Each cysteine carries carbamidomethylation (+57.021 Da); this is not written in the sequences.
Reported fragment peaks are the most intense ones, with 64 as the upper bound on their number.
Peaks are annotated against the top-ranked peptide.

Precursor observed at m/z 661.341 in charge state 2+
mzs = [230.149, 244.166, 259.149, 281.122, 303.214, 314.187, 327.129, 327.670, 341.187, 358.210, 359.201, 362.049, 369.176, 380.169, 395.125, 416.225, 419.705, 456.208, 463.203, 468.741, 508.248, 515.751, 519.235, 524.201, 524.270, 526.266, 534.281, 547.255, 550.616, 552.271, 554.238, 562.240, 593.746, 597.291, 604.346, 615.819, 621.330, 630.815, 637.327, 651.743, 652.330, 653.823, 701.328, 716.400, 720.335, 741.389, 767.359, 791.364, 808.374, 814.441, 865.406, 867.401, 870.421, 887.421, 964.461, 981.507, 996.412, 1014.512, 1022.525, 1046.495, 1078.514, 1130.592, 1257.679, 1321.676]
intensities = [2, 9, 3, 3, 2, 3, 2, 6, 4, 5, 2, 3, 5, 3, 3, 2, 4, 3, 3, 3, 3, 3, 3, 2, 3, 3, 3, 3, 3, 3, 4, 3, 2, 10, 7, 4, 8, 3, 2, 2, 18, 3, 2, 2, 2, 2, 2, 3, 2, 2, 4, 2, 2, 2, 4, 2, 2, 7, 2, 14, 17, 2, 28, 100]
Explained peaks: y2 +PK 244.166 | y3 +N 358.210 | y5 +FV 604.346 | y9 1046.495 | y10++ +F 597.291 | b7 865.406 | b8 +V 964.461 | b9 +N 1078.514 | y3-NH3 341.187 | b2-NH3 259.149 | b4-NH3 463.203 | b9-CH4SO 1014.512 | precursor-H2O++ 652.330 | precursor 1321.676
Call: KFGM(ox)THFVNPK
Estimated confidence: 99%
Modifications: oxidation on M4
Molecular formula: C61H92N16O15S
Monoisotopic mass: 1320.6649 Da
Share of listed intensity explained: 55%
Protein: S-(hydroxymethyl)glutathione dehydrogenase (CCNA_02601, A0A0H3CCJ0)
Location: 229-239
Species: Caulobacter vibrioides
Order taken from the database: G3-H6, P10-K11

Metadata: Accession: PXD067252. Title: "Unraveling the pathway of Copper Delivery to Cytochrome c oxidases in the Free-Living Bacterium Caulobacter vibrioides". The sample analysed here came from Caulobacter vibrioides NA1000. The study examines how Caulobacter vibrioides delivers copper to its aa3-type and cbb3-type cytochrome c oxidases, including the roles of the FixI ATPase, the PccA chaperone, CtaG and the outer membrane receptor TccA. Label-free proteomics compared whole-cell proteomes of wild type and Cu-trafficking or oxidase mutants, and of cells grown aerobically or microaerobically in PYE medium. Conditions of this sample: strain: NA1000; material: whole cells. Enzyme used for proteolysis: trypsin. The experiment used timsTOF Pro as its mass spectrometer.